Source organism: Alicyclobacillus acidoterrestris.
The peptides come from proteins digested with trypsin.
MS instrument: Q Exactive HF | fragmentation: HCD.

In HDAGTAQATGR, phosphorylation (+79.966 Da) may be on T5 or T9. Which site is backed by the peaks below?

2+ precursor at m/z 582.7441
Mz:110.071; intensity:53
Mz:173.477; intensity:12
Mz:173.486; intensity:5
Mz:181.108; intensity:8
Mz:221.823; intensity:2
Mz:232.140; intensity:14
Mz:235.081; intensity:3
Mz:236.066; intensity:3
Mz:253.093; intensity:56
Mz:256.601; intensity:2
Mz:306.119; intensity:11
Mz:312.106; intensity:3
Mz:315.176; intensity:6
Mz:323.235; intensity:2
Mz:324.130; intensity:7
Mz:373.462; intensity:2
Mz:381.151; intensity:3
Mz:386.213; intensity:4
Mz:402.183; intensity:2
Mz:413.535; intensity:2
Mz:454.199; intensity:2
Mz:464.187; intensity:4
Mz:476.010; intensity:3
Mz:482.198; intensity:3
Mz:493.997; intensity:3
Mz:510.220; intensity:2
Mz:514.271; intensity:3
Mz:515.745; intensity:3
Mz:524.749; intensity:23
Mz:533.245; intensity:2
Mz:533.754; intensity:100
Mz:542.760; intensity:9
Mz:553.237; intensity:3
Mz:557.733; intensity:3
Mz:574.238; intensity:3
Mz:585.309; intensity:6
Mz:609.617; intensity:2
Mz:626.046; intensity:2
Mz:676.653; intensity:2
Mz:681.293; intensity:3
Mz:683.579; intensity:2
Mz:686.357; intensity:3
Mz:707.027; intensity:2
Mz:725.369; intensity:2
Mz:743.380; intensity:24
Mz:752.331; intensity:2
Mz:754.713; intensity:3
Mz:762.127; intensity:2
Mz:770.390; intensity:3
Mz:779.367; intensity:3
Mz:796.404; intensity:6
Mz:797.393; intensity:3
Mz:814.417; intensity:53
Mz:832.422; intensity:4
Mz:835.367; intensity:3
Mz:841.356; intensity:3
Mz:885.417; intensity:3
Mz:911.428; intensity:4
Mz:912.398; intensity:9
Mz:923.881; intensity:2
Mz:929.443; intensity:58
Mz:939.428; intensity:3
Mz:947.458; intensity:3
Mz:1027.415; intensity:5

The modification must be on T9, not on T5, to fit b5 at 482.198, b6 at 553.237 and b7 at 681.293. The modification lies on T9, hence HDAGTAQAT[Phospho]GR.

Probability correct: 99%
Peak identities: [(533.754, "parent-H3PO4++"), (929.443, "y10-H3PO4"), (253.093, "b2"), (814.417, "y9-H3PO4"), (110.071, "imm. H"), (743.380, "y8-H3PO4"), (232.140, "y2"), (306.119, "b3-H2O"), (912.398, "y9"), (324.130, "b3"), (585.309, "y6-H3PO4"), (315.176, "y3-H3PO4"), (1027.415, "y10"), (386.213, "y4-H3PO4"), (464.187, "b5-H2O"), (381.151, "b4"), (553.237, "b6"), (841.356, "y8"), (835.367, "b9-H3PO4"), (482.198, "b5"), (235.081, "b2-H2O"), (514.271, "y5-H3PO4"), (686.357, "y7-H3PO4"), (681.293, "b7"), (752.331, "b8")]